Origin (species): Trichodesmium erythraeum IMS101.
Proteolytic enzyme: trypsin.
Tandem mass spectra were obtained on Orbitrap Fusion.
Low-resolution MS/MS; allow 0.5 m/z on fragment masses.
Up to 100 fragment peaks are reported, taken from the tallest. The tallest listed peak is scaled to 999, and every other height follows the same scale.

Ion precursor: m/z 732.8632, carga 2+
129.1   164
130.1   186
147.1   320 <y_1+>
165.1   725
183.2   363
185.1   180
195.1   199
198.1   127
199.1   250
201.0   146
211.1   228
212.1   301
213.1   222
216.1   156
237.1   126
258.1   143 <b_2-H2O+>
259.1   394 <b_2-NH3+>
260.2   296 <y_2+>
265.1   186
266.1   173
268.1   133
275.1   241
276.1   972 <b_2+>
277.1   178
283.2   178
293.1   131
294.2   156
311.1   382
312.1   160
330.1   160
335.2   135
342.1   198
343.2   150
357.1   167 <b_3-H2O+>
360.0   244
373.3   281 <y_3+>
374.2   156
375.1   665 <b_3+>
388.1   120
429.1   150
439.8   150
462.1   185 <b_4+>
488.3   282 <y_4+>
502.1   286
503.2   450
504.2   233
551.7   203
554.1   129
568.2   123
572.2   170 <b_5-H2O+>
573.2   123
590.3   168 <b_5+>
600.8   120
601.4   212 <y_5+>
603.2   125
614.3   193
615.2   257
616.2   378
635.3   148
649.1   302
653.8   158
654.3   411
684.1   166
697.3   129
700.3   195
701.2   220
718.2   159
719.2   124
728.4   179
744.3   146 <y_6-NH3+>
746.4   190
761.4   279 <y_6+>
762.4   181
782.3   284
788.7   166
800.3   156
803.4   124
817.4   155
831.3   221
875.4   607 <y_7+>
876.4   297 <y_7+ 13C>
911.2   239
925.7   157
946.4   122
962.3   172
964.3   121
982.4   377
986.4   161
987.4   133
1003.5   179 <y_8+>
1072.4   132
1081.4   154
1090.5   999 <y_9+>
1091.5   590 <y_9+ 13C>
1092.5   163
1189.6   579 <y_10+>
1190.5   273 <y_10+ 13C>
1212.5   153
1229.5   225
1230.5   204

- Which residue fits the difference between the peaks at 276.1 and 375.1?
  The spacing comes out at 99.0. That corresponds to valine (V), residue mass 99.1.

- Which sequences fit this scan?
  {"M[+15.9949]QVSQNC[+57.0215]LDLIK": 0.99}

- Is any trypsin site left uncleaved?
  Zero missed sites.